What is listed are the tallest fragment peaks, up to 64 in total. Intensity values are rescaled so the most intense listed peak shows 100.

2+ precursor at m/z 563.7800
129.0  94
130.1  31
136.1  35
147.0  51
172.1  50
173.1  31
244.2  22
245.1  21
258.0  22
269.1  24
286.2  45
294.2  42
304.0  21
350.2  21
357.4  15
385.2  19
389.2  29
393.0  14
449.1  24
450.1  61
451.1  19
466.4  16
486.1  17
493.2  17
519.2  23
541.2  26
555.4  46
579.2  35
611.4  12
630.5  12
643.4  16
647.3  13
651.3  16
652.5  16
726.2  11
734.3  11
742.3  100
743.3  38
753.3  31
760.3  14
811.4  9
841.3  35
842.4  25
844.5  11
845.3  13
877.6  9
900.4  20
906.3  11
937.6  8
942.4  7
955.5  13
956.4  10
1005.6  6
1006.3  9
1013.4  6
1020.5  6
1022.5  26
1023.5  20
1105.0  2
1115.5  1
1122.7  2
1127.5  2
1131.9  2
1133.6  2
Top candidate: NGNVYEGVFK
Posterior probability: 99%
Mods: none; Elemental formula: C51H75N13O16; Monoisotopic mass: 1125.5455 Da; Error: -0.0 ppm; Explained intensity: 50%; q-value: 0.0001; Precursor neutral mass: 1125.545 Da
Labelled peaks:
129.0  94 [y1-H2O]
130.1  31 [?]
136.1  35 [immonium Y]
147.0  51 [y1]
172.1  50 [b2]
173.1  31 [?]
244.2  22 [?]
245.1  21 [?]
258.0  22 [a3]
269.1  24 [b3-NH3]
286.2  45 [b3]
294.2  42 [y2]
304.0  21 [?]
350.2  21 [?]
357.4  15 [?]
385.2  19 [b4]
389.2  29 [?]
393.0  14 [?]
449.1  24 [?]
450.1  61 [y4]
451.1  19 [y4 iso1]
466.4  16 [?]
486.1  17 [?]
493.2  17 [?]
519.2  23 [?]
541.2  26 [?]
555.4  46 [?]
579.2  35 [y5]
611.4  12 [?]
630.5  12 [?]
643.4  16 [?]
647.3  13 [?]
651.3  16 [?]
652.5  16 [?]
726.2  11 [?]
734.3  11 [b7]
742.3  100 [y6]
743.3  38 [y6 iso1]
753.3  31 [?]
760.3  14 [?]
811.4  9 [?]
841.3  35 [y7]
842.4  25 [?]
844.5  11 [?]
845.3  13 [?]
877.6  9 [?]
900.4  20 [?]
906.3  11 [?]
937.6  8 [?]
942.4  7 [?]
955.5  13 [y8]
956.4  10 [y8 iso1]
1005.6  6 [?]
1006.3  9 [?]
1013.4  6 [?]
1020.5  6 [?]
1022.5  26 [?]
1023.5  20 [?]
1105.0  2 [?]
1115.5  1 [?]
1122.7  2 [?]
1127.5  2 [?]
1131.9  2 [?]
1133.6  2 [?]

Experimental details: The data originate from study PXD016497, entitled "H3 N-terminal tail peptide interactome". The sample was prepared from Xenopus laevis. Conditions of this sample: material: egg extract; extract: biotinylated H3.3 N-terminal tail peptide pull-down, streptavidin beads. Protease for the digest: trypsin. The measurements used Orbitrap Fusion as the mass spectrometer and HCD for fragmentation. Fragment m/z values are accurate only to about 0.5.